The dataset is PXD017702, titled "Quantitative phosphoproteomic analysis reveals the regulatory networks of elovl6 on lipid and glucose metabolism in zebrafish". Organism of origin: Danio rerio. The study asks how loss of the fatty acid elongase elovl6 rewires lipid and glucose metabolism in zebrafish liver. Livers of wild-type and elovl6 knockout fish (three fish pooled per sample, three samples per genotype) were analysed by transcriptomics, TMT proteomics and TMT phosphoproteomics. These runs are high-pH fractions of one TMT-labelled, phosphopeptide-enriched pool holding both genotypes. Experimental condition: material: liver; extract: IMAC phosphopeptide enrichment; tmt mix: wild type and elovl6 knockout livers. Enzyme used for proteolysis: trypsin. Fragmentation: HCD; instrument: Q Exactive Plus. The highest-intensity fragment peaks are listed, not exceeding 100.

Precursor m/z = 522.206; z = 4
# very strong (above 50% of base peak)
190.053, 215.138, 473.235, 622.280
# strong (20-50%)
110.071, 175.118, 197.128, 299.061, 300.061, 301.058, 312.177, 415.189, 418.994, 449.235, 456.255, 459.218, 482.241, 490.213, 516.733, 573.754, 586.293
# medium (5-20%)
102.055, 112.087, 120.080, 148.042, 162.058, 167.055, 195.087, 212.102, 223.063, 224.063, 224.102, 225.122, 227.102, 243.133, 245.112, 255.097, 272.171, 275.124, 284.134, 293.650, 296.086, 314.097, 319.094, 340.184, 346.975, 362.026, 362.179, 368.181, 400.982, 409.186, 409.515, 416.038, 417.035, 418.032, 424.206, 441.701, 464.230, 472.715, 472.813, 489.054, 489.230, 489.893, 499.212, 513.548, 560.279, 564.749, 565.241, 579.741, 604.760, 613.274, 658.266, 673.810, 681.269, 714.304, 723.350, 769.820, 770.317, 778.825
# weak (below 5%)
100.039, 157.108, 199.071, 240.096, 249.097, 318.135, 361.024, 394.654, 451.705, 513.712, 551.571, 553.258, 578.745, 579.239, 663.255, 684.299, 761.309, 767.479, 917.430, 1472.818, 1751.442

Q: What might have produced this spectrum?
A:
* (ac)-M(ox)EIES(ph)DPNDGHHHHHR - confident, 99%

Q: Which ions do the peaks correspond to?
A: immonium E = 102.055; immonium H = 110.071; immonium R-NH3 = 112.087; y1-H2O = 157.108; a1 = 162.058; y1 = 175.118; b1 = 190.053; internal GH = 195.087; internal PN = 212.102; internal EI-CO = 215.138; y3^2 = 225.122; internal EI = 243.133; b2-CH4SO = 255.097; internal HH = 275.124; y4^2 = 293.650; y2 = 312.177; b2 = 319.094; y5^2 = 362.179; b3-CH4SO = 368.181; y10^3 = 415.189; y3 = 449.235; y7^2 = 459.218; y8^2 = 516.733; y9-H2O^2 = 564.749; y9-NH3^2 = 565.241; y9^2 = 573.754; y4 = 586.293; y10-H2O^2 = 613.274; y10^2 = 622.280; internal PNDGHH = 658.266; y12-H3PO4^2 = 714.304; y5 = 723.350; y13-H3PO4^2 = 778.825; y7 = 917.430

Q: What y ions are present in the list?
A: y1, y2, y3, y4, y5, y7, y8, y9 and y10.

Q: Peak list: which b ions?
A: b1 and b2.

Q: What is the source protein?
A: ethanolamine kinase (zgc:158549, Q5BLF5), residues 1 to 16.

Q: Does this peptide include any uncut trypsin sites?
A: No site was missed.